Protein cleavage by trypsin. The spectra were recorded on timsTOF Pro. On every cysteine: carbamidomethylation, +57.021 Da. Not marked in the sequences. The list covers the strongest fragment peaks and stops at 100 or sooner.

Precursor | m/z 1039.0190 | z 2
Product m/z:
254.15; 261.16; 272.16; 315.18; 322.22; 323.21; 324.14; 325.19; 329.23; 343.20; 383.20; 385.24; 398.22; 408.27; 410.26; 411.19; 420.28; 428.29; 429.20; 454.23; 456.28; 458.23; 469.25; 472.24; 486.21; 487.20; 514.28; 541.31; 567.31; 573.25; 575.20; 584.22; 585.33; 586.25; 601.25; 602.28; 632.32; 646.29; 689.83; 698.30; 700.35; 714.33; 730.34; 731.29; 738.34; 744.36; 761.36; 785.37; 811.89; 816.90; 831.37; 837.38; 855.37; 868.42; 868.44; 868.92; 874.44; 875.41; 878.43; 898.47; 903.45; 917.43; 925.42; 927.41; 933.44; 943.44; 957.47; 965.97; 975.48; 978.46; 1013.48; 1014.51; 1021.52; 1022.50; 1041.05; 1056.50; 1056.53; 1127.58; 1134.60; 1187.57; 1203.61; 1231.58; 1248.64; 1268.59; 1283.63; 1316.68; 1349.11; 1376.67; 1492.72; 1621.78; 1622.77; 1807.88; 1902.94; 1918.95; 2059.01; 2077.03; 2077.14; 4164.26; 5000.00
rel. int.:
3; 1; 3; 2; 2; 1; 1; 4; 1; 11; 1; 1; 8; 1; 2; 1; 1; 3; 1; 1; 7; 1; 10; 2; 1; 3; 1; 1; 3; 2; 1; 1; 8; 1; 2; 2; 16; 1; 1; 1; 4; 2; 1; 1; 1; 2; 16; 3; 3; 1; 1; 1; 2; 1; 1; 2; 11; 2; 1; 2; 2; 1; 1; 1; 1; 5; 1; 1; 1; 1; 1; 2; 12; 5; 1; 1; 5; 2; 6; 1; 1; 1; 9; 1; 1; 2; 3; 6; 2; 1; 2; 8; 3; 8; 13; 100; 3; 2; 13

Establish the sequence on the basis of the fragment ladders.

The neutral mass calculated from the precursor m/z 1039.0190 and charge 2+ is 2076.023 Da.

The y series goes from the C-terminus, and its starting value is water plus a proton (19.018):
y2 261.16: +242.14 = perhaps E + L/I, or K + N (order unknown)
y3 398.22: +137.06 = H
y4 469.25: +71.03 = A
y5 632.32: +163.07 = Y
y6 761.36: +129.04 = E
y7 874.44: +113.08 = L/I
y8 1021.52: +147.08 = F
y9 1134.60: +113.08 = L/I
y10 1248.64: +114.04 = N
y12 1492.72: +244.08 = perhaps D + E, or M(+15.99) + P (order unknown)
y 1918.95: +426.23 = a gap of unknown composition
Beyond the last y ion, up to the whole peptide (MH+): 158.08 = perhaps A + S, or G + T (order unknown)

b series | from N-terminus | start H+ (1.007):
b 272.16: +271.15 = a gap of unknown composition
b 343.20: +71.04 = A
b 456.28: +113.08 = L/I
b 585.33: +129.05 = E
b 700.35: +115.02 = D
b 943.44: +243.09 = perhaps D + Q, or E + N, or G + W (order unknown)
b 1056.53: +113.09 = L/I
b 1316.68: +260.15 = perhaps F + L/I (order unknown)

b 272.16 plus y 1918.95 differs from the neutral mass plus two protons by 113.07 = L/I
b 700.35 plus y 1248.64 differs from the neutral mass plus two protons by 129.05 = E

What the steps support is [158.08]LALEDENLFLEYAH[242.14]; they leave the rest open. L = Leu or Ile.

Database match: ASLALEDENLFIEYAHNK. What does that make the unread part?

158.08 Da is AS, whose residues add up to 158.069.
242.14 Da is NK, whose residues add up to 242.138.
Whole peptide: calculated 2076.016 Da, measured 2076.023.

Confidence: 99%
Identified fragments:
254.15 → b3-H2O
261.16 → y2
272.16 → b3
325.19 → b4-H2O
343.20 → b4
385.24 → internal-SLAL
398.22 → y3
428.29 → a5
429.20 → internal-ALED
456.28 → b5
469.25 → y4
486.21 → internal-YAHN
487.20 → internal-LEDE
567.31 → b6-H2O
585.33 → b6
632.32 → y5
700.35 → b7
738.34 → y12-NH3²⁺
761.36 → y6
874.44 → y7
903.45 → y15²⁺
925.42 → b9-H2O
943.44 → b9
965.97 → b17²⁺
1021.52 → y8
1056.53 → b10
1134.60 → y9
1248.64 → y10
1316.68 → b12
1492.72 → y12
1918.95 → y16
2077.03 → precursor